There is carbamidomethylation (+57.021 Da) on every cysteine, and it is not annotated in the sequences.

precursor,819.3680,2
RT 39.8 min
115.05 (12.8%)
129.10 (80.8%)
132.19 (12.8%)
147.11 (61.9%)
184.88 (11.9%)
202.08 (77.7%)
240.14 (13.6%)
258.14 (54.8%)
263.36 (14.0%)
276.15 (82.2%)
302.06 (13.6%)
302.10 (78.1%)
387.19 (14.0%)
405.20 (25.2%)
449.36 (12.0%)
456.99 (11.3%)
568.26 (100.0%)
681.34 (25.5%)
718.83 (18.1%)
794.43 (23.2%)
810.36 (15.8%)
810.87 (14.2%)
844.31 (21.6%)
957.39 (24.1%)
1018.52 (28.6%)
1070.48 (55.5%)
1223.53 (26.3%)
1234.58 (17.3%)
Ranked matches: {"SNSDSESHIIYEEK": "confident, 99%"}
Calculated monoisotopic mass: 1636.7217 Da
Mass error: -0.1 ppm
Bond coverage: 9 of 13
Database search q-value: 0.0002
Taxon: Arabidopsis thaliana
Observed mass: 1636.721 Da
Residues whose order the peaks leave open: S1-N2, S3-D4, S5-E6, S7-H8
Explained peaks: 568.26 -> y4, 276.15 -> y2, 129.10 -> y1-18, 202.08 -> b2, 147.11 -> y1, 1070.48 -> b10, 258.14 -> y2-18, 1018.52 -> y8, 681.34 -> y5, 405.20 -> y3, 957.39 -> b9, 794.43 -> y6, 844.31 -> b8, 718.83 -> y12^2, 1234.58 -> y10, 810.36 -> precursor-18^2, 387.19 -> y3-18

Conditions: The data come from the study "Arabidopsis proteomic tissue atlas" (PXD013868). The origin of the sample is Arabidopsis thaliana. Sample details: strain: Columbia-0; genotype: wild type. Enzyme: trypsin. Tandem mass spectra were obtained on Q Exactive HF by means of HCD fragmentation.